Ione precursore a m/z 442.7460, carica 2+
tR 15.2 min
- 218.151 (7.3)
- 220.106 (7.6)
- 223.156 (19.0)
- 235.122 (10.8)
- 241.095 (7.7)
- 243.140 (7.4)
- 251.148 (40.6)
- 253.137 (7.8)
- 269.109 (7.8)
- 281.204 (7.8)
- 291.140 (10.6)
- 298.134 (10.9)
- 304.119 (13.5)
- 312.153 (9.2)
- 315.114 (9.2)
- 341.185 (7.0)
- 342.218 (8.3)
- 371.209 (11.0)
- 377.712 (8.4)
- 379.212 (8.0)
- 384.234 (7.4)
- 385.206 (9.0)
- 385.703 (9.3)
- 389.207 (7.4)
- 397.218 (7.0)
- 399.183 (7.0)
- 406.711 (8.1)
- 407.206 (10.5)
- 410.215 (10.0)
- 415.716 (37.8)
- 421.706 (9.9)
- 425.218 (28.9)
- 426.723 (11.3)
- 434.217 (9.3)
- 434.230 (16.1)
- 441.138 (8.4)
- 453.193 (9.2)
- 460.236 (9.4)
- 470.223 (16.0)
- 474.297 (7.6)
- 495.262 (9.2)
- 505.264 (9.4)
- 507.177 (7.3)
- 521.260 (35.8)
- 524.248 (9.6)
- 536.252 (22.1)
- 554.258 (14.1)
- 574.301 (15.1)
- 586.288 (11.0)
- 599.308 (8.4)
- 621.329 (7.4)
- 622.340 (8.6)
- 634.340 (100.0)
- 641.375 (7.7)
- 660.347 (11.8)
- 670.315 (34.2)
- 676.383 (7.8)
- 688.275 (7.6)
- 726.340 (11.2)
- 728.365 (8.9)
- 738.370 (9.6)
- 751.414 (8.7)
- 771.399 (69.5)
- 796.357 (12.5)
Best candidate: LHLSSEAK [high, 99%]
Calculated monoisotopic mass: 883.4763 Da; Cleavages seen: 6 of 7; Protein: Myo-inositol-hexaphosphate 3-phosphohydrolase (CCNA_01353, A0A0H3C7P7); Protein positions: 182-189; Organism: Caulobacter vibrioides; Residues the ladder does not order: S5-E6
Peak identities:
  634.340 y6
  771.399 y7
  251.148 b2
  521.260 y5
  425.218 int(HLSS)
  223.156 a2
  434.230 y4
  738.370 b7
  218.151 y2

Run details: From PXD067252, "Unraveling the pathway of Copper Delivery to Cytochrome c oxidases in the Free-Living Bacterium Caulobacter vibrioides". The origin of the sample is Caulobacter vibrioides NA1000. Experimental condition: strain: NA1000; material: whole cells. Proteins were cut into peptides with trypsin. Recorded on timsTOF Pro.